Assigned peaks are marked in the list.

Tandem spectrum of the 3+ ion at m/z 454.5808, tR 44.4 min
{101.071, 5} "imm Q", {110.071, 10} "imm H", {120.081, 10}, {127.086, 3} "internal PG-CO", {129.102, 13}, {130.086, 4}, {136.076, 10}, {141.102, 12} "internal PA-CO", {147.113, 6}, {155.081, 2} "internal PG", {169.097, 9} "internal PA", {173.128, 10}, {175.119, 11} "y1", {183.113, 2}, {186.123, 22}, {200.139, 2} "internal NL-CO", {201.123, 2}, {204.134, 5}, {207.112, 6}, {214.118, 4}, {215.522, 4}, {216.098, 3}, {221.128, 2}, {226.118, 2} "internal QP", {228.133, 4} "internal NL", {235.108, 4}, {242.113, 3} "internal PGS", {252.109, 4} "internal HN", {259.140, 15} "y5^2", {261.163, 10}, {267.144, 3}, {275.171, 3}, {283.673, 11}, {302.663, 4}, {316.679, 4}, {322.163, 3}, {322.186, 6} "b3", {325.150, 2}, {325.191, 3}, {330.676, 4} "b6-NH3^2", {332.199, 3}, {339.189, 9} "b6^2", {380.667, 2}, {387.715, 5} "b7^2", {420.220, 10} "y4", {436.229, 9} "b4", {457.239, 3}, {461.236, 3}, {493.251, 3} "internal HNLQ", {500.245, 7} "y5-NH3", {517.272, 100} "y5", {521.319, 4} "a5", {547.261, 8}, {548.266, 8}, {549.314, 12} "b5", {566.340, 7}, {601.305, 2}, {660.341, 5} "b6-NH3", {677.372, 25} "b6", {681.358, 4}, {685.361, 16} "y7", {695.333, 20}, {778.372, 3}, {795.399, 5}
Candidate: ALHNLQPAPGSTR - 99%
Modified residues: none; Intensity explained: 58%; Bond coverage: 8 of 12; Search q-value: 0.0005; Observed mass: 1360.721 Da

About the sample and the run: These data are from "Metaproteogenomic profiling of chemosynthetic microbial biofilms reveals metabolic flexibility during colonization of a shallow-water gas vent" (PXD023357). Experimental condition: organism: microbial mat metagenome (Epsilon- and Gammaproteobacteria); material: filamentous microbial biofilm; setting: shallow-water marine gas vent, about 3 m depth; extract: total protein, Laemmli buffer and urea, in-gel trypsin digest; method: label-free nanoLC-MS/MS, C18, Q Exactive HF, data-dependent acquisition. Proteolytic enzyme: trypsin.